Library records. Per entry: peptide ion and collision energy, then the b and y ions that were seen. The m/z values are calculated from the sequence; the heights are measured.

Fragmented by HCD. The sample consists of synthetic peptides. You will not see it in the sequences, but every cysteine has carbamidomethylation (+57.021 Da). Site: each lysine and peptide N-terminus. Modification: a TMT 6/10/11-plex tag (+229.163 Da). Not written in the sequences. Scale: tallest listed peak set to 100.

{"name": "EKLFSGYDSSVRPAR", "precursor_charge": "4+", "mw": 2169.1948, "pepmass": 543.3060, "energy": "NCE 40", "mz_values": [172.108, 175.119, 246.156, 250.159, 299.693, 343.209, 358.739, 359.213, 386.725, 415.281, 444.238, 488.815, 499.310, 525.770, 532.331, 554.281, 560.842, 597.797, 604.670, 610.005, 642.374, 666.035, 685.410, 699.887, 727.873, 743.403, 772.442, 786.919, 836.453, 887.469, 906.502, 1194.586], "intensity_values": [2, 36, 2, 2, 5, 40, 12, 8, 100, 17, 2, 14, 1, 1, 14, 4, 35, 9, 4, 1, 10, 6, 1, 41, 4, 5, 4, 3, 2, 1, 3, 1], "annotation": ["y3++", "y1", "y2", "y4++", "y5++", "y3", "b2++", "b1", "y7++", "b3++", "y8++", "b4++", "y4", "y9++", "b5++", "y10++", "b6++", "y11++", "y14+++", "b12+++", "b7++", "b14+++", "y6", "b8++", "y13++", "b9++", "y7", "b10++", "b11++", "y8", "y14++", "y11"]}

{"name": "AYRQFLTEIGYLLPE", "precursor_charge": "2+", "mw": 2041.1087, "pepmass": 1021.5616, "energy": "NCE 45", "mz_values": [148.060, 245.113, 301.207, 358.197, 464.271, 555.319, 619.840, 676.382, 704.893, 748.430, 895.499, 1008.583, 1109.630, 1238.673, 1351.757, 1408.779], "intensity_values": [4, 100, 16, 2, 11, 18, 73, 13, 26, 2, 3, 3, 3, 13, 1, 4], "annotation": ["y1", "y2", "b1", "y3", "b2", "b7++", "b8++", "b9++", "b10++", "b4", "b5", "b6", "b7", "b8", "b9", "b10"]}

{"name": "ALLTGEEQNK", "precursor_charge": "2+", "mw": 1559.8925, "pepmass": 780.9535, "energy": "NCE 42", "mz_values": [301.207, 376.276, 414.291, 490.319, 527.375, 618.377, 628.423, 685.445, 747.420, 814.487, 876.462, 933.484, 943.530, 1034.532, 1071.588, 1147.616, 1185.631, 1260.700], "intensity_values": [100, 23, 78, 16, 33, 11, 12, 8, 7, 11, 2, 8, 5, 7, 2, 3, 1, 2], "annotation": ["b1", "y1", "b2", "y2", "b3", "y3", "b4", "b5", "y4", "b6", "y5", "y6", "b7", "y7", "b8", "y8", "b9", "y9"]}

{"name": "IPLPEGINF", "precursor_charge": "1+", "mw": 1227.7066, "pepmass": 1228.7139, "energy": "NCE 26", "mz_values": [343.254, 440.307, 553.391, 676.330, 779.486, 789.414, 836.508, 886.467, 949.592, 1063.635], "intensity_values": [29, 3, 42, 59, 15, 3, 5, 100, 23, 16], "annotation": ["b1", "b2", "b3", "y6", "b5", "y7", "b6", "y8", "b7", "b8"]}

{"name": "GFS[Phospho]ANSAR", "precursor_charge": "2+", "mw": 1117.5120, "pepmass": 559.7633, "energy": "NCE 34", "mz_values": [175.119, 246.156, 287.192, 333.188, 434.260, 447.231, 518.268, 601.258, 786.339], "intensity_values": [100, 19, 16, 18, 21, 13, 68, 2, 5], "annotation": ["y1", "y2", "b1", "y3", "b2", "y4", "y5", "b3", "b5"]}

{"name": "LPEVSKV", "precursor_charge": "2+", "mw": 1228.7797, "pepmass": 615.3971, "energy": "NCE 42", "mz_values": [343.254, 440.307, 444.274, 475.344, 556.858, 562.376, 668.418, 755.450, 790.487, 887.540], "intensity_values": [100, 2, 2, 21, 3, 26, 6, 6, 12, 87], "annotation": ["b1", "b2", "y6++", "y2", "b6++", "y3", "b4", "b5", "y5", "y6"]}

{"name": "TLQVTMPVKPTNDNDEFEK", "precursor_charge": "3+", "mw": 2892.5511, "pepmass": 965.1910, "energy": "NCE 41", "mz_values": [331.218, 376.276, 444.302, 505.318, 572.361, 652.387, 671.429, 772.477, 781.429, 896.456, 903.517, 947.502, 1010.499, 1125.526, 1239.569, 1340.617, 1437.670], "intensity_values": [75, 89, 51, 21, 100, 18, 43, 47, 25, 5, 20, 4, 11, 4, 4, 4, 10], "annotation": ["b1", "y1", "b2", "y2", "b3", "y3", "b4", "b5", "y4", "y5", "b6", "y12++", "y6", "y7", "y8", "y9", "y10"]}

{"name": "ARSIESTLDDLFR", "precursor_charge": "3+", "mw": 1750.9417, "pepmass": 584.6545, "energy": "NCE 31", "mz_values": [175.119, 229.158, 272.674, 322.187, 329.216, 389.708, 393.737, 435.271, 437.253, 483.748, 487.777, 544.319, 550.298, 601.833, 659.346, 665.325, 715.888, 778.409, 789.422, 879.457, 966.489, 1095.532], "intensity_values": [39, 20, 9, 4, 3, 2, 34, 68, 8, 1, 11, 10, 32, 61, 100, 15, 22, 5, 8, 3, 7, 1], "annotation": ["y1", "b2++", "b3++", "y2", "b4++", "y6++", "b5++", "y3", "b6++", "y8++", "b7++", "b8++", "y4", "b9++", "b10++", "y5", "b11++", "y6", "b12++", "y7", "y8", "y9"]}

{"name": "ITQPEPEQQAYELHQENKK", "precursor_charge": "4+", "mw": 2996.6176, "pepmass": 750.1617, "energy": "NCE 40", "mz_values": [343.254, 367.270, 376.276, 414.584, 424.292, 444.302, 488.813, 549.647, 552.843, 572.361, 621.372, 669.413, 677.914, 742.435, 798.456, 823.967, 847.577, 859.486, 923.515, 976.619, 987.544, 1024.551, 1052.065, 1100.592, 1104.678, 1152.610, 1241.737, 1354.821, 1483.863], "intensity_values": [20, 1, 9, 4, 5, 26, 9, 1, 20, 100, 31, 5, 16, 11, 65, 17, 8, 15, 4, 10, 3, 10, 2, 5, 11, 5, 9, 3, 2], "annotation": ["b1", "y2++", "y1", "y6+++", "y3++", "b2", "y4++", "y9+++", "y5++", "b3", "y6++", "b4", "y7++", "y8++", "b5", "y9++", "y3", "y10++", "y11++", "y4", "y12++", "b7", "y13++", "y14++", "y5", "b8", "y6", "y7", "y8"]}

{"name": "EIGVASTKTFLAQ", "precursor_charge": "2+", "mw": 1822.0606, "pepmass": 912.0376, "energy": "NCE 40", "mz_values": [147.076, 218.114, 359.213, 472.297, 529.318, 622.884, 628.387, 673.408, 699.424, 732.935, 746.942, 786.456, 803.484, 839.003, 887.504, 936.572, 1037.619, 1124.651, 1195.688, 1351.778], "intensity_values": [12, 6, 100, 28, 49, 17, 35, 29, 24, 32, 27, 12, 13, 5, 6, 5, 2, 3, 5, 3], "annotation": ["y1", "y2", "b1", "b2", "b3", "b8++", "b4", "b9++", "b5", "y12++", "b10++", "b6", "b11++", "b12++", "b7", "y6", "y7", "y8", "y9", "y11"]}

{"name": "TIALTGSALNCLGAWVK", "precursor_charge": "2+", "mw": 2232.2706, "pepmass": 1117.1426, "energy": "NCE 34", "mz_values": [331.218, 376.276, 444.302, 475.344, 515.339, 628.423, 661.423, 729.471, 732.461, 786.492, 789.482, 873.524, 902.566, 944.561, 1057.646, 1062.597, 1171.688, 1176.640, 1289.724, 1331.719, 1360.761, 1447.793, 1501.825, 1504.814, 1572.862, 1605.862, 1789.983], "intensity_values": [26, 100, 30, 26, 43, 43, 26, 26, 13, 13, 26, 13, 9, 17, 13, 13, 9, 17, 9, 4, 4, 4, 4, 13, 9, 13, 4], "annotation": ["b1", "y1", "b2", "y2", "b3", "b4", "y3", "b5", "y4", "b6", "y5", "b7", "y6", "b8", "b9", "y7", "b10", "y8", "y9", "b11", "y10", "y11", "b13", "y12", "b14", "y13", "y15"]}